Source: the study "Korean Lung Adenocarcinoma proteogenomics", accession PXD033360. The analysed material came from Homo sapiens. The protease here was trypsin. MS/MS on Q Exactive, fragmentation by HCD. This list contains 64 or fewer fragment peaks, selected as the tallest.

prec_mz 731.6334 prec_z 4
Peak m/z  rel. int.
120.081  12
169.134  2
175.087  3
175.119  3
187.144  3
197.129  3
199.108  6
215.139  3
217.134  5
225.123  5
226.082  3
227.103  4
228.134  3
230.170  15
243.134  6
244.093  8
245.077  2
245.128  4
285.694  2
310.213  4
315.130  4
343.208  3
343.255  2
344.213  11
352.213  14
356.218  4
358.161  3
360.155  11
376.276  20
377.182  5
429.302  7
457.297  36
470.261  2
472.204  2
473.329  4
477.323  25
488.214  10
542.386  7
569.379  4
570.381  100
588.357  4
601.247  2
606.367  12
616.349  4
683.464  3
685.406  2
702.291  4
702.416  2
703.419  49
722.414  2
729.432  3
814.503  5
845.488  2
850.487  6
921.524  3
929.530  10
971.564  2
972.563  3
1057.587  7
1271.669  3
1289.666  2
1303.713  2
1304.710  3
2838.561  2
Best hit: (+229.16)-NLIPFDQMTIEDLNEAFPETK(+229.16) (confidence 99%)
Mods: a TMT 6/10/11-plex tag on the N-terminus and a TMT 6/10/11-plex tag on K21; Formula: C126[13C]8H209N27[15N]2O41S; Share of listed intensity explained: 86%; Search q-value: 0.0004; Taxon: Homo sapiens; Order not fixed by the main ion series: P4-F5, M8-T9, I10-E15
Annotation: imm F (120.081) | internal TI-CO (187.144) | internal TI-H2O (197.129) | internal PE-CO (199.108) | internal TI (215.139) | internal PF-CO (217.134) | internal IE-H2O (225.123) | internal PE (227.103) | internal LN (228.134) | cleaved tag (230.170) | internal IE (243.134) | internal DQ (244.093) | internal ED (245.077) | internal PF (245.128) | internal NEA (315.130) | y4-H2O++ (343.208) | b1 (344.213) | y4++ (352.213) | internal IED (358.161) | internal PFD (360.155) | y1 (376.276) | a2 (429.302) | b2 (457.297) | internal EDLN (472.204) | y2 (477.323) | internal PFDQ (488.214) | a3 (542.386) | b3 (570.381) | y3-H2O (588.357) | y3 (606.367) | y4-H2O (685.406) | y4 (703.419) | b5 (814.503) | y5 (850.487) | y6 (921.524) | b6 (929.530) | b7 (1057.587) | b9-H2O (1271.669) | b9 (1289.666)